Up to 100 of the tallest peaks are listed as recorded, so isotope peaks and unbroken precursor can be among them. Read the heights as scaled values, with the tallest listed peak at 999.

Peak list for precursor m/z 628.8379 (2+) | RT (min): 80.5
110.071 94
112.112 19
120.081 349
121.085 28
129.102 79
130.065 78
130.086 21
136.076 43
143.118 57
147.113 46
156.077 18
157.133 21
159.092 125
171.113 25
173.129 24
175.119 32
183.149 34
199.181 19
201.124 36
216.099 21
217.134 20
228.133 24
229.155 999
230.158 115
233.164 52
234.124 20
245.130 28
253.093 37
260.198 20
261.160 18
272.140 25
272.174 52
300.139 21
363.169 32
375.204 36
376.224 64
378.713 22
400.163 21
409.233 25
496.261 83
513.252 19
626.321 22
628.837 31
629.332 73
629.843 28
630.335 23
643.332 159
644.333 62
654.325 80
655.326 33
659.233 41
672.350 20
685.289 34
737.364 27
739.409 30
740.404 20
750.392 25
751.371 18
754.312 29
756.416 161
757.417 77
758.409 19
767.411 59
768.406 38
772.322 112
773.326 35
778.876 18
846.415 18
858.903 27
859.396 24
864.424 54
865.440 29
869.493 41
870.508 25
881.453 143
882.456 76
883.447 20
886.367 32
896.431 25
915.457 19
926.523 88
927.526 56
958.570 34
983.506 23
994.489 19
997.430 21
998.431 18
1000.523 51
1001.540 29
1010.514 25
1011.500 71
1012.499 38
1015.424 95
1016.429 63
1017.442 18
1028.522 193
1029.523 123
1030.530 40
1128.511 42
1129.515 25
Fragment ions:
- y2, 229.16
- imm. F, 120.08
- b8, 1028.52
- b7, 881.45
- b8 isotope, 1029.52
- y2 isotope, 230.16
- b5, 654.33
- b7 isotope, 882.46
- b8-NH3, 1011.50
- y3, 376.22
- b6, 767.41
- b7-NH3, 864.42
- int FI-CO, 233.16
- a8, 1000.52
- imm. Y, 136.08
- b8 2nd isotope, 1030.53
- b8-NH3 isotope, 1012.50
- b6-H2O 2+, 375.20
- b5 isotope, 655.33
- int SQF, 363.17
- parent 2+, 628.84
- imm. F isotope, 121.09
- int FP, 245.13
- b8-H2O, 1010.51
- int IN, 228.13
- int SQ, 216.10
- int FP-CO, 217.13
- int FI, 261.16
Best candidate: KYSQFINFPI (firm, 99%)
Theoretical neutral mass: 1255.6601 Da | Mass error: +0.9 ppm | Explained intensity: 49% | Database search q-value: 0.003 | Source protein: Endoplasmin (Hsp90b1, P08113) | Neutral mass: 1255.661 Da

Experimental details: Sampled organism(s): Mus musculus. Nuclear/cytoplasmic protein kit extraction, sonication, acetone precipitation, trypsin digestion, DTT/IAA; nanoLC (EASY-nLC 1200, 25 cm C18, 90 min gradient) on Orbitrap Exploris 480 with FAIMS (-45/-65 V), DDA top-25 HCD. The sample: material: primary myoblasts; genotype: floxed control (Tnf flox); time: 2 days differentiation; extract: cytoplasmic protein fraction. Digestion protease: trypsin. The spectra come from Orbitrap Exploris 480, and fragmentation was by HCD.